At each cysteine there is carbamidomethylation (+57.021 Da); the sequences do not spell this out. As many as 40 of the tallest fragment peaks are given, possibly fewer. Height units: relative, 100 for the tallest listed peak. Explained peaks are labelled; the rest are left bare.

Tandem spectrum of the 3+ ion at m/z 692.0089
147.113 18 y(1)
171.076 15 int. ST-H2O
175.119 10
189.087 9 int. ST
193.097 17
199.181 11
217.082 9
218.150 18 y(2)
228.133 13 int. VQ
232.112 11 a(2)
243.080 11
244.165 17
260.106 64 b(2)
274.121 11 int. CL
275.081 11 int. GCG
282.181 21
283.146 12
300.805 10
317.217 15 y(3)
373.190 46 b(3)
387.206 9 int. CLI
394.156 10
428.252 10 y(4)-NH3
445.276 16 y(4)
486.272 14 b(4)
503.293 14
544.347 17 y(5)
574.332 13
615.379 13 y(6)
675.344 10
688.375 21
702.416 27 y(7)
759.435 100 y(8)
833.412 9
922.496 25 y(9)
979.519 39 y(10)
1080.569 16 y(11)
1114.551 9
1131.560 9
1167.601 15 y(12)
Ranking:
#1 VCLIGCGFSTGYGSAVQVAK (prob. 99%)
PTMs: only the fixed ones
Formula: C90H144N24O28S2
Cleavages seen: 15 of 19
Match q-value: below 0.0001

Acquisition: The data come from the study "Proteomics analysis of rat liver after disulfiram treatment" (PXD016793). The sample analysed here came from Rattus norvegicus. The study asks how long-term dietary disulfiram changes the liver proteome in relation to its anti-obesity effects. Male Sprague-Dawley rats were fed standard diet alone or supplemented with a low or high dose of disulfiram for 12 weeks (8 per group). Livers were analysed by label-free proteomics. Experimental condition: strain: Sprague-Dawley; material: liver; treatment: disulfiram; dose: 100 mg/kg body weight; medium: standard diet; time: 12 weeks. The peptides result from digestion with trypsin. Instrument: Q Exactive; fragmentation: HCD.